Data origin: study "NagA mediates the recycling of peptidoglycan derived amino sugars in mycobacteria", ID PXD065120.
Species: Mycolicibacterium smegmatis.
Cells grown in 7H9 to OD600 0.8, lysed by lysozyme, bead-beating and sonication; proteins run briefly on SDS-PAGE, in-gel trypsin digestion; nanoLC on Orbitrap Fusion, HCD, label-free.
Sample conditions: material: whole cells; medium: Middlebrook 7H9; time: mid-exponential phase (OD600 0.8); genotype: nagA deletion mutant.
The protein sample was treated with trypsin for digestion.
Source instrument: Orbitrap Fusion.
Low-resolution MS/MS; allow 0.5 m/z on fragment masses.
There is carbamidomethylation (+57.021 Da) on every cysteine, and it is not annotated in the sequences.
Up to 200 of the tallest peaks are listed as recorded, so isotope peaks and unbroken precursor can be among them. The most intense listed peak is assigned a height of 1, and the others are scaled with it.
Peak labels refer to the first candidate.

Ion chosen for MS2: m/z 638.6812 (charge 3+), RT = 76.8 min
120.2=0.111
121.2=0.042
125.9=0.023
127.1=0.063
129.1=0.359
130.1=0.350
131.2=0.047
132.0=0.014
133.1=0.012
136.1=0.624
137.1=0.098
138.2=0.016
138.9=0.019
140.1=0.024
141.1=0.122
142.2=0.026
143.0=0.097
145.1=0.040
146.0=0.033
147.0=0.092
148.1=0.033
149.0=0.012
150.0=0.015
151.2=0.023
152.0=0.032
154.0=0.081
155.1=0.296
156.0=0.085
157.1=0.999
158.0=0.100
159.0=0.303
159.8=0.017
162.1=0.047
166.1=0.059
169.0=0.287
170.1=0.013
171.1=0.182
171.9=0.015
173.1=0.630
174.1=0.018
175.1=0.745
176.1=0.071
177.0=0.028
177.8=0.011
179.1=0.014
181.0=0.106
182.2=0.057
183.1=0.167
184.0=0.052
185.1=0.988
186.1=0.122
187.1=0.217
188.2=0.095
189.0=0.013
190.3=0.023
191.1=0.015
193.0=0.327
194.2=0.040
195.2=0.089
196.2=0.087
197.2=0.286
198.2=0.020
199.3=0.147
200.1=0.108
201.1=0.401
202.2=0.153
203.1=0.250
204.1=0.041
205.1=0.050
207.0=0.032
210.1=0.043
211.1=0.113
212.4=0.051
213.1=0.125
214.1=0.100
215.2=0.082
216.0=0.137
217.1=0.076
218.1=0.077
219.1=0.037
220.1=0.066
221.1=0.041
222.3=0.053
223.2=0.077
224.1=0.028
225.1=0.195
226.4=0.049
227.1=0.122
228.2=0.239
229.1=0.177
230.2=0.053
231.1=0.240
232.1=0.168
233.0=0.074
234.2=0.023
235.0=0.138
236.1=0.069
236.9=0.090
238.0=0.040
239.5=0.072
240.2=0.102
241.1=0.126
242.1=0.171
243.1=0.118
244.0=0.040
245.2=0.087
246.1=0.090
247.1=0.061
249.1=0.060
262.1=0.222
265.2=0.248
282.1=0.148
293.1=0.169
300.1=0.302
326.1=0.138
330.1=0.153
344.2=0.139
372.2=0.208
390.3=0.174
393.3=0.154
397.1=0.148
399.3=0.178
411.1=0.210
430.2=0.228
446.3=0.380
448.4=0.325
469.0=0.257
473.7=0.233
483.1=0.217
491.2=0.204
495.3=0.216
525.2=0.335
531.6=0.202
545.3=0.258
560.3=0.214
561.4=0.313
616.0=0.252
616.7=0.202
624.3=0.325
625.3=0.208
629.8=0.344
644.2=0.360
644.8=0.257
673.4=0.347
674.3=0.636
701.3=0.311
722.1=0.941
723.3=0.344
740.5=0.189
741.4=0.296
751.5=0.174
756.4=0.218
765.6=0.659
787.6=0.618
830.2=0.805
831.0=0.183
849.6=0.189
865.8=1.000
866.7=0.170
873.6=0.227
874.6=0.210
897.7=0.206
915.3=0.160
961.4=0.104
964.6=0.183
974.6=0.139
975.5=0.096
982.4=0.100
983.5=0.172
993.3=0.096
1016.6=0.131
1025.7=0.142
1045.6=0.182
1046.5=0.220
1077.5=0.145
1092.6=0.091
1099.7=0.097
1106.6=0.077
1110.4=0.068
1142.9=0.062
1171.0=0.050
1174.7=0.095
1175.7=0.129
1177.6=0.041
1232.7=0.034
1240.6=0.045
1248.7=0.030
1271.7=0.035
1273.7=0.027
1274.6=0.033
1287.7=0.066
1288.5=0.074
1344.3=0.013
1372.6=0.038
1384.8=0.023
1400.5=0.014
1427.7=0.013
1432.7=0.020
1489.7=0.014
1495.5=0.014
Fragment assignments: y1 = 175.1, y2²⁺ = 166.1, y4 = 545.3, y8 = 961.4, y11²⁺ = 616.0, y12 = 1287.7, y12²⁺ = 644.2, y13²⁺ = 701.3, y14²⁺ = 765.6, y15²⁺ = 830.2, y16²⁺ = 865.8, b2 = 185.1, a3 = 228.2, a2 or y1-H2O = 157.1, y3 or y12³⁺ = 430.2
Candidates, best first:
* ALAEELGAVVISTDDVRR, very high, 99%
Modified residues: none; Elemental formula: C81H140N24O29; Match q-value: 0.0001; Protein: Adenylate kinase (MSMEG_3942, A0QZ93); Position in protein: 341-358; Neutral mass: 1913.022 Da; Residues whose order the peaks leave open: A1-L2, A8-V10, I11-D14, D15-V16